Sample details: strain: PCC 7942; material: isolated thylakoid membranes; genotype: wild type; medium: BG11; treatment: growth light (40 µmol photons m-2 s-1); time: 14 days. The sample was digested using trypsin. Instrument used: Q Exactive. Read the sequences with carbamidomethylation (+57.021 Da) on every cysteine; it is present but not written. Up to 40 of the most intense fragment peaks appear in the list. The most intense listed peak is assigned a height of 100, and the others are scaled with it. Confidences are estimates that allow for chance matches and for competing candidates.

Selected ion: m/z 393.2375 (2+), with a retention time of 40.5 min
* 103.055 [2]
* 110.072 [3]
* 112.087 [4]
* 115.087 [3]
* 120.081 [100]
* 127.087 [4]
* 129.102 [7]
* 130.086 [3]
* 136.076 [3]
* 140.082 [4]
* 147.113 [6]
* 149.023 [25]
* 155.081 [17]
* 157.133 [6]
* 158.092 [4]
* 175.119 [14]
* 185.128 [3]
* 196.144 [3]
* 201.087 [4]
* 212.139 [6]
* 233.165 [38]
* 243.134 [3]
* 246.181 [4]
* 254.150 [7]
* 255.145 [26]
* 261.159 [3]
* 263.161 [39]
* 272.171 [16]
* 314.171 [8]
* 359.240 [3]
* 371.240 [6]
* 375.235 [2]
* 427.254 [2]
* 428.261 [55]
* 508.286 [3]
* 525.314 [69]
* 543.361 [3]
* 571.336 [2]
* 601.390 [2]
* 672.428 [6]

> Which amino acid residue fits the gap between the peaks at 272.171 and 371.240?
It works out to 99.069, which fits valine (V) (residue mass 99.068).

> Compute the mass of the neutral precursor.
It comes to 784.460 Da, via (m/z − 1.00728) × 2.

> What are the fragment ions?
- 120.08: imm F
- 525.31: y5
- 428.26: y4
- 263.16: y5²⁺
- 233.17: a2
- 255.15: y2-NH3
- 155.08: int(PG)
- 272.17: y2
- 175.12: y1
- 254.15: int(PGV)
- 371.24: y3
- 158.09: y1-NH3
- 112.09: imm R-NH3
- 127.09: int(PG-CO)
- 508.29: y5-NH3
- 261.16: b2

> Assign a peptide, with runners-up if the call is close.
FLPGVPR 0.98

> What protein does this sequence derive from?
PRC-barrel domain-containing protein (Synpcc7942_2044, Q31LJ5), residues 54 to 60.

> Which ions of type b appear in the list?
b2.

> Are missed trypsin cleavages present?
There are none.